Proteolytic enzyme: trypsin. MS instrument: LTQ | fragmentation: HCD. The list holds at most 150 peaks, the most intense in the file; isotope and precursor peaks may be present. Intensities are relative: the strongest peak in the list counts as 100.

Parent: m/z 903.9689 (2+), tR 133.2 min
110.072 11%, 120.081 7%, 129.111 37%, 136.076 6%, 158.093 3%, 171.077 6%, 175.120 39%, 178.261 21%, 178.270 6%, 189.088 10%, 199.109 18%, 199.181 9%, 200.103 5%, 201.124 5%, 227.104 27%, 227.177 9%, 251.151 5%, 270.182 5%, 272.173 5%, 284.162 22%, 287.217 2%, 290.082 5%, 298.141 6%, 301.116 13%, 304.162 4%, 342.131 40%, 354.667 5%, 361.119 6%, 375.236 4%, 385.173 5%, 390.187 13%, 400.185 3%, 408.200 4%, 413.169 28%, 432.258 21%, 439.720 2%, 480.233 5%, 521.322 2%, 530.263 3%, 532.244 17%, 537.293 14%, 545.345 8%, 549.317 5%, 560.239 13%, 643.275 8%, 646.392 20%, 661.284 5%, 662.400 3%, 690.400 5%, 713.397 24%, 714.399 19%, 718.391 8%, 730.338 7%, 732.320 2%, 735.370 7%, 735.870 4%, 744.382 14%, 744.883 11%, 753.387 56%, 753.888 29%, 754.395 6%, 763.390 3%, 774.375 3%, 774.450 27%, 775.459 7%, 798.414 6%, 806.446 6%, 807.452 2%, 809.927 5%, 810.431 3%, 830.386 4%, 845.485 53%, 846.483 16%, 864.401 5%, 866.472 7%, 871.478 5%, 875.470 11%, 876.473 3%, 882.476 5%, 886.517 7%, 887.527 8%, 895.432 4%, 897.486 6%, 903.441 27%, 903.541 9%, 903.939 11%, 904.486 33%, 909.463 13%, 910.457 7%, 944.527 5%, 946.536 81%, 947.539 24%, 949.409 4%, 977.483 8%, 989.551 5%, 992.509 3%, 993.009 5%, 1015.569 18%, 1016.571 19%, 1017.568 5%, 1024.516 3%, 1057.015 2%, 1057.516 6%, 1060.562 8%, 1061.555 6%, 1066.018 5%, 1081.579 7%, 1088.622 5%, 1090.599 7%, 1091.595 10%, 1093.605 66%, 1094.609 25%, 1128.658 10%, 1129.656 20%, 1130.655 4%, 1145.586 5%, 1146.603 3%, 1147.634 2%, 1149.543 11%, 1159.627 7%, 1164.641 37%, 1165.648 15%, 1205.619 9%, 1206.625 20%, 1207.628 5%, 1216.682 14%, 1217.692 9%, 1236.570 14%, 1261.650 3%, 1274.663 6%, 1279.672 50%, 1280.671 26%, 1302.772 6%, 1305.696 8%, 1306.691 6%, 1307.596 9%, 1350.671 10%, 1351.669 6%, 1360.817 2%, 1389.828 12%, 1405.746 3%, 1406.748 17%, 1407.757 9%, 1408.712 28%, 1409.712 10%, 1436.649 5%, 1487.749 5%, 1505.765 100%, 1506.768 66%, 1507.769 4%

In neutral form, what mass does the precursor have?
Take the m/z, subtract 1.00728, multiply what remains by 2, and you get 1805.923 Da.

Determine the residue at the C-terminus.
Arginine [R].

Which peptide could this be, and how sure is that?
STIPEDAFTAQTLGTVR, probability 99%

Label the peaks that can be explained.
120.081 (immonium F) | 158.093 (y1-NH3) | 171.077 (b2-H2O) | 175.120 (y1) | 189.088 (b2) | 199.109 (PE-CO internal) | 200.103 (AQ internal) | 201.124 (TV internal) | 227.104 (PE internal) | 284.162 (b3-H2O) | 342.131 (PED internal) | 375.236 (y3) | 413.169 (PEDA internal) | 432.258 (y4) | 545.345 (y5) | 560.239 (PEDAF internal) | 646.392 (y6) | 661.284 (PEDAFT internal) | 744.382 (y14-H2O^2) | 744.883 (y14-H2O^2 13C) | 753.387 (y14^2) | 753.888 (y14^2 13C) | 754.395 (y14^2 13C2) | 774.450 (y7) | 775.459 (y7 13C) | 809.927 (y15^2) | 810.431 (y15^2 13C) | 845.485 (y8) | 846.483 (y8 13C) | 946.536 (y9) | 947.539 (y9 13C) | 1093.605 (y10) | 1094.609 (y10 13C) | 1164.641 (y11) | 1165.648 (y11 13C) | 1261.650 (y12-H2O) | 1279.672 (y12) | 1280.671 (y12 13C) | 1408.712 (y13) | 1409.712 (y13 13C) | 1487.749 (y14-H2O) | 1505.765 (y14) | 1506.768 (y14 13C) | 1507.769 (y14 13C2)
Apparently also in the isolation window: VLC(+57.02)EASGDIEWNYPR, 2+, precursor 904.92. Ions: 272.173 (y2) | 864.401 (y6) | 977.483 (y7) | 1149.543 (y9) | 1236.570 (y10) | 1436.649 (y12)